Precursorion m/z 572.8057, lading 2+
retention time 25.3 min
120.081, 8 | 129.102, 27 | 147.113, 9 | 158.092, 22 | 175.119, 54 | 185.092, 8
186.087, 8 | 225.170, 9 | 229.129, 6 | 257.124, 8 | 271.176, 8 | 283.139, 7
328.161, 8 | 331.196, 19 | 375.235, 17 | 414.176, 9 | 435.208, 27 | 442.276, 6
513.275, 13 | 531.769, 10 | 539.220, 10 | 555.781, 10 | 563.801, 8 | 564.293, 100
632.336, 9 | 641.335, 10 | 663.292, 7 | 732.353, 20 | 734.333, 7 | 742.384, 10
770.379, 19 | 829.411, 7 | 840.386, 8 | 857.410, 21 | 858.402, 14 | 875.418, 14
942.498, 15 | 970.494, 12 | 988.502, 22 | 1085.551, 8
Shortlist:
* RLNEQESLR (prob. 99%)
PTMs: none
Chemical formula: C46H81N17O17
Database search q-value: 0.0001
Neutral mass: 1143.597 Da
Peaks accounted for:
175.119: y1
375.235: y3
632.336: y5
875.418: y7
988.502: y8
513.275: b4
641.335: b5
770.379: b6
857.410: b7
970.494: b8
158.092: y1-NH3
271.176: y2-NH3
858.402: y7-NH3
840.386: b7-NH3
742.384: a6
829.411: a7
942.498: a8
563.801: parent-H2O++
564.293: parent-NH3++

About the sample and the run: Material from Marchantia polymorpha was analysed. Enzyme used for proteolysis: trypsin. The spectra come from Orbitrap Exploris 480, and fragmentation was by HCD.